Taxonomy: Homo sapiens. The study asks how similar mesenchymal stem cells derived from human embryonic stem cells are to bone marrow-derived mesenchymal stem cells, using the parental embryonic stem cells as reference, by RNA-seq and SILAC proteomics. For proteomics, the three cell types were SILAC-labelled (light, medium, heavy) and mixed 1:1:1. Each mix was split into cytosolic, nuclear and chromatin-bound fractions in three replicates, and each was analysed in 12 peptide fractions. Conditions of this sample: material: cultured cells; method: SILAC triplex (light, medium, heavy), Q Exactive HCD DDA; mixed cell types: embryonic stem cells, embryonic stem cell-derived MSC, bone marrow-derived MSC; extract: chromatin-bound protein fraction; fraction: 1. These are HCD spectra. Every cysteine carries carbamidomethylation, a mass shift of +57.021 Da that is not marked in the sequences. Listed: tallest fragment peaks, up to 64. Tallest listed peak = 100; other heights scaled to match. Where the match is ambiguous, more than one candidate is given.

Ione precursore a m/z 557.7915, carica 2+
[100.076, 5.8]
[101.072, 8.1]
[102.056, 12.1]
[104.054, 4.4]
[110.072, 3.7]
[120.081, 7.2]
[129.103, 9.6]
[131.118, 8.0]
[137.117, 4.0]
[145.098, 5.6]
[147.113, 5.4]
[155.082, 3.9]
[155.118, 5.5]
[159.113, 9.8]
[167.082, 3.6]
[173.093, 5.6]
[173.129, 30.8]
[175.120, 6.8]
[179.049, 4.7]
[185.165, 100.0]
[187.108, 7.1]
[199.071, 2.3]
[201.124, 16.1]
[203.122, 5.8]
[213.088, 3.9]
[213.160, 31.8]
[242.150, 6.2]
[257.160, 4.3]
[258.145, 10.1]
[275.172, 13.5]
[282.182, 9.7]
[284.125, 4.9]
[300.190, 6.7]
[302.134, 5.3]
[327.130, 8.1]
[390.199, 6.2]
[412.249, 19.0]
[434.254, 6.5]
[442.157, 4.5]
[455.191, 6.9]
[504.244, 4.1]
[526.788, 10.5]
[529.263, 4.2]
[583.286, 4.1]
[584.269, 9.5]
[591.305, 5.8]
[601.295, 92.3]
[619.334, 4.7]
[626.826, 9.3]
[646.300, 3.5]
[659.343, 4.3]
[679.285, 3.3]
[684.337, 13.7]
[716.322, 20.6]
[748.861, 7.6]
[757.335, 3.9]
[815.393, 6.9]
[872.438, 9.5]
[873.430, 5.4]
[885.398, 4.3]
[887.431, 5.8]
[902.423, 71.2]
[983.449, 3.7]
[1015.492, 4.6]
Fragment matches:
147.113  y1 +K
275.172  y2 +Q
390.199  y3 +D
504.244  y4 +N
601.295  y5 +P
716.322  y6 +D
815.393  y7 +V
902.423  y8 +S
213.160  b2 +VI
300.190  b3 +S
129.103  y1-18
257.160  y2-18
258.145  y2-17
583.286  y5-18
584.269  y5-17
885.398  y8-17
282.182  b3-18
185.165  a2
159.113  int(SV-28)
173.129  int(IS-28)
187.108  int(SV)
201.124  int(IS)
213.088  int(DP)
284.125  int(SVD-18)
302.134  int(SVD)
327.130  int(DPN)
442.157  int(DPND)
455.191  int(PNDQ)
101.072  imm. Q
Best match: VISVDPNDQK (almost certain, 99%)
Modified residues: none | Chemical formula: C47H79N13O18 | Calculated monoisotopic mass: 1113.5666 Da | Intensity explained: 70% | Stretches of unproven order: V1-I2